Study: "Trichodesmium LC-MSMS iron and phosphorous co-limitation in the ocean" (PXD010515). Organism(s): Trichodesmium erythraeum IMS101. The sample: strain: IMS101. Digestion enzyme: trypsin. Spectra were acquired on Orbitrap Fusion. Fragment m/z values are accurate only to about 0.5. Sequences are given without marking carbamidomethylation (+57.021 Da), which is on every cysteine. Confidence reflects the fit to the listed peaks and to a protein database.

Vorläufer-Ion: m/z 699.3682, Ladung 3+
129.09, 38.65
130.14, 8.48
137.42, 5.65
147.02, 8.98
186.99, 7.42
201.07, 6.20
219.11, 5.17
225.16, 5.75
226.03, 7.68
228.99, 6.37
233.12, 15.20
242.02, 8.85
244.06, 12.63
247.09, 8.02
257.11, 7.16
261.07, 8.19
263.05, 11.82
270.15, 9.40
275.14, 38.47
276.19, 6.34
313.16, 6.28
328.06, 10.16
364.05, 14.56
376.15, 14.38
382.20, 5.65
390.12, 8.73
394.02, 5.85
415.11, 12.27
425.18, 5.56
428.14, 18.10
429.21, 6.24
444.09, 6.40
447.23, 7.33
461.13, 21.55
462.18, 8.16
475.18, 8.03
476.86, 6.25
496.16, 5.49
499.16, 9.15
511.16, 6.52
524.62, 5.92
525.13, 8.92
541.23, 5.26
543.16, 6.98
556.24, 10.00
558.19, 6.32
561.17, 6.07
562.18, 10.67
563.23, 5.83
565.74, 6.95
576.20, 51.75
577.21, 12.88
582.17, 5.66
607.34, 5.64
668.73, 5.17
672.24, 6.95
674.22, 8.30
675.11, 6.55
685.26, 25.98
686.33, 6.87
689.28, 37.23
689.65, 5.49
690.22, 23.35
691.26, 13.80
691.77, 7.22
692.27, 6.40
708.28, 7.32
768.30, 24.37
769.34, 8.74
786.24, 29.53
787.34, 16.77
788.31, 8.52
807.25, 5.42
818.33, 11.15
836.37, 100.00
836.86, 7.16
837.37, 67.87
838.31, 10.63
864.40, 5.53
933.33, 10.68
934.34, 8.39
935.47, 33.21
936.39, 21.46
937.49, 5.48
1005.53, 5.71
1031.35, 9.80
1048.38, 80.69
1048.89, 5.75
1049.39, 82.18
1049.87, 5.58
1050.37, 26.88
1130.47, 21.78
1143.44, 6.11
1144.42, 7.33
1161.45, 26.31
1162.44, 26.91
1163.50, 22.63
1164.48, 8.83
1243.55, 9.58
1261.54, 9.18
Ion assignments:
y(1) +K	147.02
y(2) +K	275.14
y(3) +D	390.12
y(4) +A	461.13
y(5) +D	576.20
y(6) +I	689.28
y(7) +F	836.37
y(8) +V	935.47
y(10)^2 +DL	582.17
b(2) +KL	242.02
b(3) +A	313.16
b(4) +D	428.14
b(5) +A	499.16
b(6) +G	556.24
b(7) +E	685.26
b(8) +T	786.24
b(9) +F	933.33
b(10) +D	1048.38
b(11) +L	1161.45
y(1)-H2O	129.09
y(2)-H2O	257.11
y(4)-NH3	444.09
y(5)-H2O	558.19
y(6)-NH3	672.24
b(8)-H2O	768.30
b(11)-H2O	1143.44
b(11)-NH3	1144.42
b(12)-NH3	1243.55
b(10)^2 or y(9)^2	525.13
b(15)^2 or y(7)-H2O	818.33
b(4) M+1	429.21
y(4) M+1	462.18
y(5) M+1	577.21
b(7) M+1	686.33
b(8)-H2O M+1	769.34
b(8) M+1	787.34
y(8) M+1	936.39
Rank 1: KLADAGETFDLVFIDADKK
Confidence: firm
Chemical formula: C95H150N22O31 | Calculated monoisotopic mass: 2095.0837 Da | Share of listed intensity explained: 51% | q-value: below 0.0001 | From protein: Caffeoyl-CoA O-methyltransferase (Tery_2976, Q110E0) | Taxon: Trichodesmium erythraeum